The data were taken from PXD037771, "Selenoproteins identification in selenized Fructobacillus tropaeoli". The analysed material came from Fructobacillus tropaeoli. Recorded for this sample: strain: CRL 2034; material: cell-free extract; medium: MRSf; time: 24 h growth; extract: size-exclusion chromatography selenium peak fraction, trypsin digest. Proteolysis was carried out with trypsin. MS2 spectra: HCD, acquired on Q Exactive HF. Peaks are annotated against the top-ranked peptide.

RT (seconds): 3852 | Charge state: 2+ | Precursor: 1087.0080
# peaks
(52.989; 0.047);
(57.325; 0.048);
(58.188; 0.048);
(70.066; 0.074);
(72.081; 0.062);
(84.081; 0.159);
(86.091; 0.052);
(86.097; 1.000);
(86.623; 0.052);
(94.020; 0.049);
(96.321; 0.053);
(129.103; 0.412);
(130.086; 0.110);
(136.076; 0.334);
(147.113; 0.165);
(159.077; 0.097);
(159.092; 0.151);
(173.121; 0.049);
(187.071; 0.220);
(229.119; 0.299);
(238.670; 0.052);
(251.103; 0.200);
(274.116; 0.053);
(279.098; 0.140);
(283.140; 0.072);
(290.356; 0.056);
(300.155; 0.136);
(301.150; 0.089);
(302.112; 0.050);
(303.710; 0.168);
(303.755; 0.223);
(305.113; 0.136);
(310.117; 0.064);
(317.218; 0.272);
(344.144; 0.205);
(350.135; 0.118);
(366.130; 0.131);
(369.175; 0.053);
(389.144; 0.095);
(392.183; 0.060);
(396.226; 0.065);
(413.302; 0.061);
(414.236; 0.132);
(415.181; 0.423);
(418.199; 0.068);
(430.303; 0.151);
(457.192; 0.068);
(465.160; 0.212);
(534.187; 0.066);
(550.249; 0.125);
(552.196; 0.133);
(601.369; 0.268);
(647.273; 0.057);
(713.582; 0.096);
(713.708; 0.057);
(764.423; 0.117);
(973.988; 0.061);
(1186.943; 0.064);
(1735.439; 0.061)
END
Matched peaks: 147.113 y1+ +K, 317.218 y3+ +GI, 430.303 y4+ +L, 601.369 y6+ +GN, 764.423 y7+ +Y, 187.071 b2+ +AD, 300.155 b3+ +I, 415.181 b4+ +D, 129.103 y1-H2O+, 130.086 y1-NH3+, 159.077 a2+, 229.119 int. DI, 251.103 int. YS, 274.116 int. SW, 279.098 int. DY, 302.112 int. WD, 344.144 int. DID, 366.130 int. DYS, 389.144 int. SWD, 392.183 int. IDY, 84.081 imm(K-NH3), 86.097 imm(L/I), 136.076 imm(Y), 159.092 imm(W)
Match: ADIDYSWDEAATAYGNLGIK
P(correct): 0.90
Formula: C97H141N23O34; Calculated monoisotopic mass: 2172.0011 Da; Error: +0.1 ppm; Matched intensity: 64%; Bonds covered: 8 of 19; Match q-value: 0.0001; Species: Fructobacillus tropaeoli; Observed mass: 2172.001 Da; Order not fixed by the main ion series: A1-D2, Y5-A13, G15-N16, G18-I19